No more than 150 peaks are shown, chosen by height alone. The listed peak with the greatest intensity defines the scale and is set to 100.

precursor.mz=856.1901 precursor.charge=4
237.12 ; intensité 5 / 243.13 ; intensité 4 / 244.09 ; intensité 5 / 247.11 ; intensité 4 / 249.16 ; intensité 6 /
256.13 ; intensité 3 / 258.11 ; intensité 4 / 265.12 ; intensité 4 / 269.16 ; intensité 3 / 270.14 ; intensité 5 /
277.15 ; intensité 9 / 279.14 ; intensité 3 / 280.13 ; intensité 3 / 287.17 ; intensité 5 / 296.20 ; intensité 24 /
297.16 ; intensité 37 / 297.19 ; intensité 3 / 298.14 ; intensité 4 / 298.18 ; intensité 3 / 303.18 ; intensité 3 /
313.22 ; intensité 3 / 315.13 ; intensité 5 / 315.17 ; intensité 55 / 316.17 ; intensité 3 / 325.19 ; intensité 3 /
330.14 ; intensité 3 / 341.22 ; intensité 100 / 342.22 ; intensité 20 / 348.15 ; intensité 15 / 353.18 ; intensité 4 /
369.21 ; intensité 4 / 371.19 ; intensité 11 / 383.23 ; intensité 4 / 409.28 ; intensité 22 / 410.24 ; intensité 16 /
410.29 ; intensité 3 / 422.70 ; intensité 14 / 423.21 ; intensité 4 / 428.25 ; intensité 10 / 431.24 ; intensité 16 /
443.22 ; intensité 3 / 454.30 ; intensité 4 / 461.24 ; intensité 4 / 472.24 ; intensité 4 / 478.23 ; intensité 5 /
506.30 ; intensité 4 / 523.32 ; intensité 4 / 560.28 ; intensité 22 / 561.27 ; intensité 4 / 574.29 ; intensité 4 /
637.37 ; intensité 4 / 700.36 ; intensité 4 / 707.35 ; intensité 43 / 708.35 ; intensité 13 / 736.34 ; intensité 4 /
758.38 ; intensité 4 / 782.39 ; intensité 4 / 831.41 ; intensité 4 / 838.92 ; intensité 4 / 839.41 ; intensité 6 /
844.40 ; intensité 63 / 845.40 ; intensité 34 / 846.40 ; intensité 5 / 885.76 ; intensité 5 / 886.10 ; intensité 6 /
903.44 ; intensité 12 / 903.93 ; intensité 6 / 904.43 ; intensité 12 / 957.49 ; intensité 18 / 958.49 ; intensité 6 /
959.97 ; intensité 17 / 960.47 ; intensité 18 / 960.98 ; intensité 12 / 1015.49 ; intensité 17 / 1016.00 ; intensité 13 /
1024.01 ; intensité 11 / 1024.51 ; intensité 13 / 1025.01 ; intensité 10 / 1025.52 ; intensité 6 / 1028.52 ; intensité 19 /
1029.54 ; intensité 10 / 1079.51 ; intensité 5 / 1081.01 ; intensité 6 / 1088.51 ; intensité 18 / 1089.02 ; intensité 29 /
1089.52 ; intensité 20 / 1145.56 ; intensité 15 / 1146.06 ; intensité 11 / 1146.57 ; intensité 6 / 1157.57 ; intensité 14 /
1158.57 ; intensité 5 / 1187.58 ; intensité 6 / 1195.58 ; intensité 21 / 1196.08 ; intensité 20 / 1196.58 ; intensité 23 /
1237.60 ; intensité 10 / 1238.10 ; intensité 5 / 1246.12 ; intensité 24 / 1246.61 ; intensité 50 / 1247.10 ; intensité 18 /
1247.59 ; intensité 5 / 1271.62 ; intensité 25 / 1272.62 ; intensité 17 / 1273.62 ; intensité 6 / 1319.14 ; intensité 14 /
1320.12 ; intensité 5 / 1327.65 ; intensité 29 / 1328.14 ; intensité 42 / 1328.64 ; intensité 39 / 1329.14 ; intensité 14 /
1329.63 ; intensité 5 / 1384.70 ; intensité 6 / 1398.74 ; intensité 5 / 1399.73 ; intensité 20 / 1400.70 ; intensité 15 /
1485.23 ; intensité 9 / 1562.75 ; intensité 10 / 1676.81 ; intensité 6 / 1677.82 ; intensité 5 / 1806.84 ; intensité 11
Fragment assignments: 237.12 [YT-CO internal], 243.13 [LE internal], 244.09 [EN internal], 247.11 [YT-H2O internal], 249.16 [IY-CO internal], 258.11 [EQ internal], 265.12 [YT internal], 277.15 [IY internal], 297.16 [INS-H2O internal], 303.18 [y2], 313.22 [a3], 315.17 [INS internal], 316.17 [INS internal iso1], 341.22 [b3], 342.22 [b3 iso1], 353.18 [LEQ-H2O internal], 371.19 [LEQ internal], 422.70 [y6²⁺], 423.21 [y6²⁺ iso1], 428.25 [LINS internal], 431.24 [y3], 443.22 [KNEA internal], 454.30 [b4], 472.24 [TLEQ internal], 478.23 [NSIY internal], 560.28 [y4], 637.37 [b6-H2O], 700.36 [y11²⁺], 707.35 [y5], 708.35 [y5 iso1], 838.92 [y13²⁺], 839.41 [y13²⁺ iso1], 844.40 [y6], 845.40 [y6 iso1], 903.44 [y14²⁺], 903.93 [y14²⁺ iso1], 904.43 [y14²⁺ iso2], 957.49 [y7], 958.49 [y7 iso1], 959.97 [y15²⁺], 960.47 [y15²⁺ iso1], 1015.49 [y16-NH3²⁺], 1024.01 [y16²⁺], 1024.51 [y16²⁺ iso1], 1025.01 [y16²⁺ iso2], 1025.52 [y16²⁺ iso3], 1028.52 [y8], 1079.51 [y17-H2O²⁺], 1088.51 [y17²⁺], 1157.57 [y9], 1158.57 [y9 iso1], 1195.58 [y19²⁺], 1196.08 [y19²⁺ iso1], 1196.58 [y19²⁺ iso2], 1237.60 [y20-NH3²⁺], 1238.10 [y20-NH3²⁺ iso1], 1246.12 [y20²⁺], 1246.61 [y20²⁺ iso1], 1271.62 [y10], 1272.62 [y10 iso1], 1273.62 [y10 iso2], 1319.14 [y21-NH3²⁺], 1327.65 [y21²⁺], 1562.75 [y12], 1676.81 [y13], 1677.82 [y13 iso1]
Peptide candidates:
1. LNLINSIYTTLEQLENYKNEAIHFEQQR (99%)
Mods: none; Chemical formula: C152H237N41O49; Explained intensity: 66%; Backbone bonds with an ion: 21 of 27; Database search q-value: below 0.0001; Order not shown by the fragments: L1-L3, N5-I7, T10-L11, Q27-R28

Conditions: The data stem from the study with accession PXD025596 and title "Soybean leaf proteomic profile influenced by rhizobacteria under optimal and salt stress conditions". Organism: Glycine max. Conditions of this sample: material: leaf; setting: growth chamber, vermiculite; time: 28 days after planting. Digestion enzyme: trypsin. Source instrument: Q Exactive HF.